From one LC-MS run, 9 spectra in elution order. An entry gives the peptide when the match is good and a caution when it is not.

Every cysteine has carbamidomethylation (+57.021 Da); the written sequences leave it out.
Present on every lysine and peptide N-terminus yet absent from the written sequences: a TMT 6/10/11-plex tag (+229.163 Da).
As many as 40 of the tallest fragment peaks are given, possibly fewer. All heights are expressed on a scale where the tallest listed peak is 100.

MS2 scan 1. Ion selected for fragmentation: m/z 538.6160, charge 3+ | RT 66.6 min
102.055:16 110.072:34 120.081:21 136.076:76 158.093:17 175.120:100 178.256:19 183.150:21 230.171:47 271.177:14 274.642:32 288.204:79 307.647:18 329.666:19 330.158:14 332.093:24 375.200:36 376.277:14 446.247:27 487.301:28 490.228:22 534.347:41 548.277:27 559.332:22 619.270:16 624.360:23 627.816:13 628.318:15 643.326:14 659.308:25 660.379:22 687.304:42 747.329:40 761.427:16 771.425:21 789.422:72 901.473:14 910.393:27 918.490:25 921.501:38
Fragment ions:
y1 +R	175.120
y2 +L	288.204
y4 +QA	487.301
y5 +H	624.360
y6 +F	771.425
b4	643.326
y1-NH3	158.093
y2-NH3	271.177
imm E	102.055
imm H	110.072
imm F	120.081
cleaved tag	230.171
Peptide matches:
1. NP(ox)GEAEFHQALR - 0.60
2. another sequence or form - 0.40
Neutral mass: 1612.826 Da

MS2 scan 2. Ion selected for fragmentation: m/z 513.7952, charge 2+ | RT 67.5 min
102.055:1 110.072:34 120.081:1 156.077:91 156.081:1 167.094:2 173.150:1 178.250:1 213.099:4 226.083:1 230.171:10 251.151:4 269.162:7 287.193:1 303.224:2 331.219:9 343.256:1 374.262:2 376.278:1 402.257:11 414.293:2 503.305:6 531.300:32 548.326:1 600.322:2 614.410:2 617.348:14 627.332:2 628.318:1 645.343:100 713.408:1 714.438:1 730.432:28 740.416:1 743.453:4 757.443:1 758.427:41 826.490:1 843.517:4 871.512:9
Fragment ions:
y1 +H	156.077
y2 +L	269.162
b1 +T	331.219
b2 +A	402.257
b3 +E	531.300
b4 +N	645.343
b5 +L	758.427
b6 +L	871.512
y2-H2O	251.151
b4-H2O	627.332
b4-NH3	628.318
b5-H2O	740.416
a1	303.224
a2	374.262
a3	503.305
a4	617.348
a5	730.432
a6	843.517
imm E	102.055
imm H	110.072
cleaved tag	230.171
Peptide matches:
1. TAENLLH - 0.99
Species: Desulfitobacterium hafniense; Neutral mass: 1025.576 Da; Order taken from the database: none

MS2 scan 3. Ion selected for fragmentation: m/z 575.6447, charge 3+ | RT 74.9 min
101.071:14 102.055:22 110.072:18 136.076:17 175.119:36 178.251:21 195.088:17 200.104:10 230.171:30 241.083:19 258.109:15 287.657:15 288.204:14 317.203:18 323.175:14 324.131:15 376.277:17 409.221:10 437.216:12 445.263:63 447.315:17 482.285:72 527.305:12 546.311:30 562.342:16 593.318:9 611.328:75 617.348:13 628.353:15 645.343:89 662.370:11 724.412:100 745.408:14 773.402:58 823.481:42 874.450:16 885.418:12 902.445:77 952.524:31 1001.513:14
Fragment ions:
y1 +R	175.119
y2 +L	288.204
y4 +GH	482.285
y5 +E	611.328
y6 +L	724.412
y7 +V	823.481
y8 +E	952.524
b1 +S	317.203
b2 +Q	445.263
b4 +EA	645.343
b5 +Q	773.402
b6 +E	902.445
b7 +V	1001.513
y5-H2O	593.318
b6-NH3	885.418
a3	546.311
a4	617.348
a5	745.408
a6	874.450
int GH	195.088
int AQ	200.104
int QE	258.109
int EGH	324.131
int LEGH	437.216
imm Q	101.071
imm E	102.055
imm H	110.072
cleaved tag	230.171
Peptide matches:
1. SQEAQEVLEGHLR - 0.99
Species: Desulfitobacterium hafniense; Neutral mass: 1723.912 Da; Order taken from the database: E3-A4, G10-H11

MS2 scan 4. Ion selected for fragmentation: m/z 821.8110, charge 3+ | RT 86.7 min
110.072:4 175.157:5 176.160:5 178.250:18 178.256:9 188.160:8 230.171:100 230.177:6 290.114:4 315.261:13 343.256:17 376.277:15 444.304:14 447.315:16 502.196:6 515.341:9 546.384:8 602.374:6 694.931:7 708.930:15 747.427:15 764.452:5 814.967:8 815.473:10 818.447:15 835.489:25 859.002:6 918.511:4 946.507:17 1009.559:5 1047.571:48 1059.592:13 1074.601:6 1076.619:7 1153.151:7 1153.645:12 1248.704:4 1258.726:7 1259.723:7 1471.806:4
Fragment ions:
y1 +K	376.277
y2 +A	447.315
y3 +V	546.384
y4 +W(diox)	764.452
y5 +A	835.489
y7 +PD	1047.571
b1 +I	343.256
b2 +T	444.304
b3 +A	515.341
b4 +S	602.374
b6 +SE	818.447
b7 +Q	946.507
b8 +L	1059.592
b9²⁺ +K	708.930
b11²⁺ +PD	814.967
y4-NH3	747.427
a1	315.261
a7	918.511
int AW(diox)	290.114
int PDAW(diox)	502.196
cleaved tag	230.171
b11²⁺ 13C	815.473
Peptide matches:
1. ITASSEQLKPDAW(diox)VAK - 0.90
Species: Desulfitobacterium hafniense; Neutral mass: 2462.411 Da; Order taken from the database: S5-E6, P10-D11

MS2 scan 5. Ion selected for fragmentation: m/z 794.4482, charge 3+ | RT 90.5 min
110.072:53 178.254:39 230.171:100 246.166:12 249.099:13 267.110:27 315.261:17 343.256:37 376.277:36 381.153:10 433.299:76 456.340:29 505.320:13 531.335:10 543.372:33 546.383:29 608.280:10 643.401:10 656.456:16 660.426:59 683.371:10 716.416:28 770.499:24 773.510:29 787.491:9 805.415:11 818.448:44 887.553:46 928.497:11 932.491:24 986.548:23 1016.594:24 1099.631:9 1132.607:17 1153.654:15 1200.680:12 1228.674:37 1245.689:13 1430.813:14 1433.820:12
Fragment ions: no ion series assigned
Peptide matches: unassigned
Neutral mass: 2380.323 Da

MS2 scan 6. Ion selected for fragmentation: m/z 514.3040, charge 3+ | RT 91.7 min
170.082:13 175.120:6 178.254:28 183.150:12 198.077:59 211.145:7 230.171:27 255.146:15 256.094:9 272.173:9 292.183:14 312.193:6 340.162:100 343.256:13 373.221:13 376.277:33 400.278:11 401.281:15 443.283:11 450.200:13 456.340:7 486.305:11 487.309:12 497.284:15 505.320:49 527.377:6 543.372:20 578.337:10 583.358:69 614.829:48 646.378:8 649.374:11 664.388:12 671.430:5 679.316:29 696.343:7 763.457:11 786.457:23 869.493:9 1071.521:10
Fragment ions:
y1 +R	175.120
y2 +P	272.173
y3 +T	373.221
y4 +L	486.305
y5 +P	583.358
y5²⁺	292.183
b1 +L	343.256
b3 +VT	543.372
b5 +AG	671.430
b6 +D	786.457
y2-NH3	255.146
b7-H2O	869.493
int PLT	312.193
cleaved tag	230.171
Peptide matches:
1. LVTAGDTAPLTPR - 0.99
Species: Desulfitobacterium hafniense; Neutral mass: 1539.890 Da; Order taken from the database: V2-T3, A4-G5, T7-A8

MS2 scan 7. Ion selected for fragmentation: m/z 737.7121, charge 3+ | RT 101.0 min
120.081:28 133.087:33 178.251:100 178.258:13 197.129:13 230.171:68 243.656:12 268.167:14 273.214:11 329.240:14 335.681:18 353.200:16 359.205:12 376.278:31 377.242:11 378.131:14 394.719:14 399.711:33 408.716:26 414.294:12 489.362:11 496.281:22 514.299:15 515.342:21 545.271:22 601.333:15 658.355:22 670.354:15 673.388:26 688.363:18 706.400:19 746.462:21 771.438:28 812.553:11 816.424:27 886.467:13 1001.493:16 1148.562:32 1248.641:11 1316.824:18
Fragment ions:
y3 +SPR	359.205
y5 +GE	545.271
y6 +I	658.355
y7 +I	771.438
y8 +D	886.467
y9 +D	1001.493
y10 +F	1148.562
b1 +F	377.242
b2 +H	514.299
b3 +S	601.333
b4 +S	688.363
b5 +Q	816.424
b5²⁺	408.716
b4-H2O	670.354
b4-H2O²⁺	335.681
b5-H2O²⁺	399.711
int FDD	378.131
imm F	120.081
cleaved tag	230.171
Peptide matches:
1. FHSSQFVFDDIIGESPR selected as M+1 - 0.99
Species: Desulfitobacterium hafniense; Neutral mass: 2210.114 Da (M+1 peak); Order taken from the database: F6-V7, G13-E14, S15-R17

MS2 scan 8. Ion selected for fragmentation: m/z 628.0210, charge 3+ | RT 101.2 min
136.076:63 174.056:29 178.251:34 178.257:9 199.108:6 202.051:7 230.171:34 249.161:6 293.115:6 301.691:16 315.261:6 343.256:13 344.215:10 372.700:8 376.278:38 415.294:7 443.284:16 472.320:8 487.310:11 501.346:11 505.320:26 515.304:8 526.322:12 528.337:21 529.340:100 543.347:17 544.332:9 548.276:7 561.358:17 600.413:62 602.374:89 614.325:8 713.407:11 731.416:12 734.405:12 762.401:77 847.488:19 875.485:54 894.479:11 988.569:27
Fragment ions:
y1 +K	376.278
y2 +E	505.320
y3 +P	602.374
y3²⁺	301.691
y4 +E	731.416
y5 +Y	894.479
b1 +N	344.215
b2 +V	443.284
b3 +T	544.332
b4 +W(diox)	762.401
b5 +I	875.485
b6 +L	988.569
y2-H2O	487.310
y4-H2O	713.407
b3-H2O	526.322
a4	734.405
a5	847.488
int YE	293.115
imm Y	136.076
cleaved tag	230.171
Peptide matches:
1. NVTW(diox)ILYEPEK - 0.90
Species: Desulfitobacterium hafniense; Neutral mass: 1881.041 Da; Order taken from the database: none

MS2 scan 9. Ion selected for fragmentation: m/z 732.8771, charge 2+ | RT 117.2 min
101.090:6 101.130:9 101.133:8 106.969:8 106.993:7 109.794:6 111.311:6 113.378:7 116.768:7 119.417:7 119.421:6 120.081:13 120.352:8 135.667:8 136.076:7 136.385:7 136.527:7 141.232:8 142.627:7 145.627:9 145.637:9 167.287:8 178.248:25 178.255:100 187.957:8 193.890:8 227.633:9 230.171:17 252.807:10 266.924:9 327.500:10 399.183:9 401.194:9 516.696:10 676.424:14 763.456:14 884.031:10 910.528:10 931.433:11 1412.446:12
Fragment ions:
b4	676.424
b5 +S	763.456
b6 +F	910.528
imm F	120.081
imm Y	136.076
cleaved tag	230.171
Peptide matches:
1. ILGYSFM(ox)QNF - 0.55
2. another sequence or form - 0.45
Neutral mass: 1463.740 Da

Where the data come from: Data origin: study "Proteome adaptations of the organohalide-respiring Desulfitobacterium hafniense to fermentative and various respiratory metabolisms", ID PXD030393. Origin (species): Desulfitobacterium hafniense DCB-2. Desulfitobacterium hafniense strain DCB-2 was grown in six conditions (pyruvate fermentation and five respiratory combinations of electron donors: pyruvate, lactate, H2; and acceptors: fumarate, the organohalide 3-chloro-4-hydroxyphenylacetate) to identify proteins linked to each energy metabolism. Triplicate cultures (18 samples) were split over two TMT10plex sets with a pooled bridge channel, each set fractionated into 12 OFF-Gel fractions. Experimental condition: strain: DCB-2; material: cells; extract: OFF-Gel peptide fraction; fraction: 03. Cleaved with trypsin. MS2 spectra: HCD, acquired on Orbitrap Fusion Lumos.